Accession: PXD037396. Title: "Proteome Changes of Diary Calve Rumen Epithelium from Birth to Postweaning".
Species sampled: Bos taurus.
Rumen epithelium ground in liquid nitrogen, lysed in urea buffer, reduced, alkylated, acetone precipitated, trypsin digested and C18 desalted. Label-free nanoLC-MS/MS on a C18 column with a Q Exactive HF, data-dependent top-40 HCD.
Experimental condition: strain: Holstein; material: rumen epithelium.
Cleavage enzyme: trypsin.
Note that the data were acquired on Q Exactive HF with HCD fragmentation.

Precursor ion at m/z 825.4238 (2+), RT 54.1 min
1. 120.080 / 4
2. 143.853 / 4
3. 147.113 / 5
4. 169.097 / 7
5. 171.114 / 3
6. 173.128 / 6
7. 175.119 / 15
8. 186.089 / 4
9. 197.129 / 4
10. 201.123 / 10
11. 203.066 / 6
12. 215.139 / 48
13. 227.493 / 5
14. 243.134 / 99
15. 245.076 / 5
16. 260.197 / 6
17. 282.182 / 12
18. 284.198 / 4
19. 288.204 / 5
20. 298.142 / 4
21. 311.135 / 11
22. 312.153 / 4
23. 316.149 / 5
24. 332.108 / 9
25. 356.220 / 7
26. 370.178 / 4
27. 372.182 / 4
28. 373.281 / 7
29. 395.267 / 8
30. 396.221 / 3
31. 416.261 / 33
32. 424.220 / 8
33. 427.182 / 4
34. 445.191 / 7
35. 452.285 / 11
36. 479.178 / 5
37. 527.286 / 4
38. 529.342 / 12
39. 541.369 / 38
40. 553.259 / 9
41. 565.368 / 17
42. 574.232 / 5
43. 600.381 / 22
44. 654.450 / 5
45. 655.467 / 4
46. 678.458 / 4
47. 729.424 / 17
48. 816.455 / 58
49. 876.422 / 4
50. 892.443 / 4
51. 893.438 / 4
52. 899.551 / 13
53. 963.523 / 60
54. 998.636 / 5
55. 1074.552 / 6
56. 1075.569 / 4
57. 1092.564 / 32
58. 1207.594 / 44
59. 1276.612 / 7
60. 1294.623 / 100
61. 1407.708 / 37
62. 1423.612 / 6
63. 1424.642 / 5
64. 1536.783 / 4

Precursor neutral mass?
That works out to 1648.833 Da: (m/z − 1.00728) × 2.

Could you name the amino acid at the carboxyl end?
Arginine, symbol R.

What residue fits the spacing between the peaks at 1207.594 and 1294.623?
Subtraction gives 87.029, which matches the residue mass of serine (S) (87.032).

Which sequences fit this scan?
LEISDEFSEAIGALR (firm)

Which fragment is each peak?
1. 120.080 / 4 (imm. F)
2. 143.853 / 4 (n/a)
3. 147.113 / 5 (n/a)
4. 169.097 / 7 (n/a)
5. 171.114 / 3 (int. IG)
6. 173.128 / 6 (int. IS-CO)
7. 175.119 / 15 (y1)
8. 186.089 / 4 (n/a)
9. 197.129 / 4 (n/a)
10. 201.123 / 10 (int. IS)
11. 203.066 / 6 (int. SD)
12. 215.139 / 48 (a2)
13. 227.493 / 5 (n/a)
14. 243.134 / 99 (b2)
15. 245.076 / 5 (int. DE)
16. 260.197 / 6 (n/a)
17. 282.182 / 12 (n/a)
18. 284.198 / 4 (n/a)
19. 288.204 / 5 (y2)
20. 298.142 / 4 (n/a)
21. 311.135 / 11 (n/a)
22. 312.153 / 4 (n/a)
23. 316.149 / 5 (int. ISD)
24. 332.108 / 9 (int. SDE)
25. 356.220 / 7 (b3)
26. 370.178 / 4 (n/a)
27. 372.182 / 4 (n/a)
28. 373.281 / 7 (n/a)
29. 395.267 / 8 (n/a)
30. 396.221 / 3 (n/a)
31. 416.261 / 33 (y4)
32. 424.220 / 8 (n/a)
33. 427.182 / 4 (n/a)
34. 445.191 / 7 (int. EISD)
35. 452.285 / 11 (n/a)
36. 479.178 / 5 (int. SDEF)
37. 527.286 / 4 (n/a)
38. 529.342 / 12 (y5)
39. 541.369 / 38 (n/a)
40. 553.259 / 9 (n/a)
41. 565.368 / 17 (n/a)
42. 574.232 / 5 (n/a)
43. 600.381 / 22 (y6)
44. 654.450 / 5 (n/a)
45. 655.467 / 4 (n/a)
46. 678.458 / 4 (n/a)
47. 729.424 / 17 (y7)
48. 816.455 / 58 (y8)
49. 876.422 / 4 (n/a)
50. 892.443 / 4 (n/a)
51. 893.438 / 4 (n/a)
52. 899.551 / 13 (n/a)
53. 963.523 / 60 (y9)
54. 998.636 / 5 (n/a)
55. 1074.552 / 6 (y10-H2O)
56. 1075.569 / 4 (n/a)
57. 1092.564 / 32 (y10)
58. 1207.594 / 44 (y11)
59. 1276.612 / 7 (y12-H2O)
60. 1294.623 / 100 (y12)
61. 1407.708 / 37 (y13)
62. 1423.612 / 6 (n/a)
63. 1424.642 / 5 (n/a)
64. 1536.783 / 4 (n/a)

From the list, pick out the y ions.
y1, y2, y4, y5, y6, y7, y8, y9, y10, y11, y12 and y13.

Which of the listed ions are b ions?
b2 and b3.